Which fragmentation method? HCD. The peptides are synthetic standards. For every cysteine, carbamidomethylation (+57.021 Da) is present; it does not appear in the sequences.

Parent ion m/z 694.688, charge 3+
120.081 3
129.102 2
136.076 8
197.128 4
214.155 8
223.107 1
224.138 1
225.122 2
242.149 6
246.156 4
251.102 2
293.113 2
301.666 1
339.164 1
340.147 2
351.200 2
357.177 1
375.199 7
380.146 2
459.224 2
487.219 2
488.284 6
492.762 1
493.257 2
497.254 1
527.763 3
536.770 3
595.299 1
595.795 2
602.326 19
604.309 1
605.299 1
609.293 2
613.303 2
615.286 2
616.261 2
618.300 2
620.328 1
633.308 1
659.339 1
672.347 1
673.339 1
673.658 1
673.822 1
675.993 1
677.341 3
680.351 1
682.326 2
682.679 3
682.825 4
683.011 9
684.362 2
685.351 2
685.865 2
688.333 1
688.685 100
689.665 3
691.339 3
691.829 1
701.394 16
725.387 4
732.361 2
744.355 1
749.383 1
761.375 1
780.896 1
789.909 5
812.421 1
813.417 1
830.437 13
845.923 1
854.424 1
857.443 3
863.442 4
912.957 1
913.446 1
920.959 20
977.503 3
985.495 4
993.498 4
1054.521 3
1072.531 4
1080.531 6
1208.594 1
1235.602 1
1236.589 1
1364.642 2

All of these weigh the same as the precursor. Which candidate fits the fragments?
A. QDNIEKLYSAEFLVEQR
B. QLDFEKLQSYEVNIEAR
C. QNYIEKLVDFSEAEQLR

B fits best.

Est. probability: 99%
Assignments: 120.081 [imm(F)], 136.076 [imm(Y)], 214.155 [a2], 223.107 [SY-CO internal], 224.138 [b2-H2O], 225.122 [b2-NH3], 242.149 [b2], 246.156 [y2], 251.102 [SY internal], 293.113 [YE internal], 301.666 [y5^2+], 339.164 [b3-H2O], 340.147 [b3-NH3], 351.200 [y6^2+], 357.177 [b3], 375.199 [y3], 380.146 [SYE internal], 487.219 [b4-NH3], 488.284 [y4], 492.762 [b8-H2O^2+], 493.257 [b8-NH3^2+], 497.254 [y8^2+], 536.770 [b9-NH3^2+], 595.795 [y10-H2O^2+], 602.326 [y5], 616.261 [b5-NH3], 618.300 [b10-NH3^2+], 682.326 [b11-H2O^2+], 682.825 [b11-NH3^2+], 684.362 [y6-NH3], 688.685 [precursor-H2O^3+], 691.339 [b11^2+], 701.394 [y6], 725.387 [y12^2+], 732.361 [b12-NH3^2+], 744.355 [b6-NH3], 761.375 [b6], 780.896 [y13-H2O^2+], 789.909 [y13^2+], 812.421 [y7-H2O], 813.417 [y7-NH3], 830.437 [y7], 845.923 [b14-NH3^2+], 854.424 [b14^2+], 857.443 [b7-NH3], 863.442 [y14^2+], 920.959 [y15^2+], 977.503 [y16^2+], 985.495 [b8-NH3], 993.498 [y8], 1072.531 [b9-NH3], 1080.531 [y9], 1208.594 [y10], 1235.602 [b10-NH3], 1364.642 [b11-NH3]